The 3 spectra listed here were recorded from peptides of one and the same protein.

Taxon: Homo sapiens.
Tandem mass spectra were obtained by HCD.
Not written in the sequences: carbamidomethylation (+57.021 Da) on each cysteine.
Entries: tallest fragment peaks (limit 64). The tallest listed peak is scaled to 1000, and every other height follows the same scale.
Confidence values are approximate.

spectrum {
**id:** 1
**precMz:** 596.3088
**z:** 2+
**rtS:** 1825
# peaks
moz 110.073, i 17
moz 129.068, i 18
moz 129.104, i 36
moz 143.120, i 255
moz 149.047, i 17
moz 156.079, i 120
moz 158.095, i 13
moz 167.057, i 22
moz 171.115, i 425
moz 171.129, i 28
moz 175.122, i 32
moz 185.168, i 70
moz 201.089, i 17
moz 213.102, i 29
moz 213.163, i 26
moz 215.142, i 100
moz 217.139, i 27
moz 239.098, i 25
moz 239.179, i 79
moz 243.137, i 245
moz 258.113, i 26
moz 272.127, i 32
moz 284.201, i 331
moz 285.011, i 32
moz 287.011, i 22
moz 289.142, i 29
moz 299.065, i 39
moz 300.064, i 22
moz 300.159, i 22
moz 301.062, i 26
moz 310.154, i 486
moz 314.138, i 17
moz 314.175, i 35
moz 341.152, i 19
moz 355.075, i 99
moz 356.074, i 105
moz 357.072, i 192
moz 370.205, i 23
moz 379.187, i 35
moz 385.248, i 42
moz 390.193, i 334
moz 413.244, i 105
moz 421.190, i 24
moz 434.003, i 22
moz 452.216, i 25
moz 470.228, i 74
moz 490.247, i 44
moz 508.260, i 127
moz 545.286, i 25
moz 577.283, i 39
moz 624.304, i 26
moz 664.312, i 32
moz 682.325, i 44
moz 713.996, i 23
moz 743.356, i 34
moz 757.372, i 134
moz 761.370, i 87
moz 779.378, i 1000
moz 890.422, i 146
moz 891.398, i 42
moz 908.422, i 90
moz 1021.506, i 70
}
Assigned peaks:
110.073,immonium H
143.120,a2
156.079,y1
171.115,b2
185.168,internal VL-CO
213.102,y2
213.163,internal VL
215.142,internal LQ(deam)-CO
243.137,internal LQ(deam)
272.127,internal PSS
284.201,b3
289.142,y6-H2O++
310.154,y3
314.138,internal Q(deam)PS
385.248,a4
390.193,y8++
413.244,b4
470.228,internal PSSPT
490.247,y5-H2O
508.260,y5
577.283,y6-H2O
664.312,y7-H2O
682.325,y7
761.370,y8-H2O
779.378,y8
891.398,y9-NH3
908.422,y9
1021.506,y10
Shortlist: {"AVLQ(deam)PSSPTPGH": "confident"}

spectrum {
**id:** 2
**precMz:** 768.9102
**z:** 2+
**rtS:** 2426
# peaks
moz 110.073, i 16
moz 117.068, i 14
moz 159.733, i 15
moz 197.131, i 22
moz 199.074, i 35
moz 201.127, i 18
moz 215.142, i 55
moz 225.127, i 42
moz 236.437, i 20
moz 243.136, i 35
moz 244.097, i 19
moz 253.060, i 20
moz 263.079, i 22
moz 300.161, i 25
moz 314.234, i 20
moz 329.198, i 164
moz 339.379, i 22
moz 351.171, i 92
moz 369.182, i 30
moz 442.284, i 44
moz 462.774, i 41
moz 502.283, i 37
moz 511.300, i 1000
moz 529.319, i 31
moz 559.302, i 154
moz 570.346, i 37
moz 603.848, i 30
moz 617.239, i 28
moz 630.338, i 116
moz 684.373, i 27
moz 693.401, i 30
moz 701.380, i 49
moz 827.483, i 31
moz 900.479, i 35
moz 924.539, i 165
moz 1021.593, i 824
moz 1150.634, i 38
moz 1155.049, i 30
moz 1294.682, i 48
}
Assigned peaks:
215.142,a2
225.127,b2-H2O
243.136,b2
300.161,b3
329.198,y3
369.182,b4-H2O
442.284,y4
462.774,y9++
511.300,y10++
570.346,y5
827.483,y8
924.539,y9
1021.593,y10
1150.634,y11
1294.682,y13
Shortlist: {"ELGSEPPSGLQLPGR": "confident"}

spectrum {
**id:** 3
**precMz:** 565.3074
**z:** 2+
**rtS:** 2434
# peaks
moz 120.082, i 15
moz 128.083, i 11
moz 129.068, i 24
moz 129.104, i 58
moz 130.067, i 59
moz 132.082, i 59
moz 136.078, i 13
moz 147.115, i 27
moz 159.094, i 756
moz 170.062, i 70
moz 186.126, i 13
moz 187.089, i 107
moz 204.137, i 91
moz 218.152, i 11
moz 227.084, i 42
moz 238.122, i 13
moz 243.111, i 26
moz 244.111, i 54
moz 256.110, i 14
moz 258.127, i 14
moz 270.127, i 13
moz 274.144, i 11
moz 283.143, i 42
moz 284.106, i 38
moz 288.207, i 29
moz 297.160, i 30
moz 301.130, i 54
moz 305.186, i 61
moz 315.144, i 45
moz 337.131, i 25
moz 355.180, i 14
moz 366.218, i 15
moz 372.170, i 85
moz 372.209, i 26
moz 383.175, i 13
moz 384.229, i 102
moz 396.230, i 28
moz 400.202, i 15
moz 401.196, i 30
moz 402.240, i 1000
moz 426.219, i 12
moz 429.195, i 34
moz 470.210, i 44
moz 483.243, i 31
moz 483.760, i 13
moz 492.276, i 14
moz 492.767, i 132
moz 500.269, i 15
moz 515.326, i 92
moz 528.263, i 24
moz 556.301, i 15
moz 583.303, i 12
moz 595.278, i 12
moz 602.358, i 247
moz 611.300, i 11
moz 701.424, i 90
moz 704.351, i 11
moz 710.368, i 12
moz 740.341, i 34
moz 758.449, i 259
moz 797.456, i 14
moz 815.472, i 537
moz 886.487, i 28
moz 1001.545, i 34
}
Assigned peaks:
129.068,b2
129.104,y1-H2O
147.115,y1
159.094,immonium W
186.126,y2-H2O
204.137,y2
244.111,internal WG
258.127,internal AW
305.186,y3
372.170,b4
384.229,y4-H2O
400.202,internal WGGV
401.196,a5
402.240,y4
429.195,b5
492.276,y10-H2O++
492.767,y10-NH3++
500.269,a6
515.326,y5
528.263,b6
556.301,precursor-H2O++
602.358,y6
701.424,y7
710.368,b8-H2O
758.449,y8
797.456,y9-H2O
815.472,y9
1001.545,y10
Shortlist: {"GAWGGVSIPTGK": "confident"}

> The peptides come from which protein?
Testis-specific protein 10-interacting protein (TSGA10IP, Q3SY00).

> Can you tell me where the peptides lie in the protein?
AVLQPSSPTPGH (121-132), GAWGGVSIPTGK (176-187), ELGSEPPSGLQLPGR (189-203).

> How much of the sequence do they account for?
That is 39 of 556 residues, so 7%.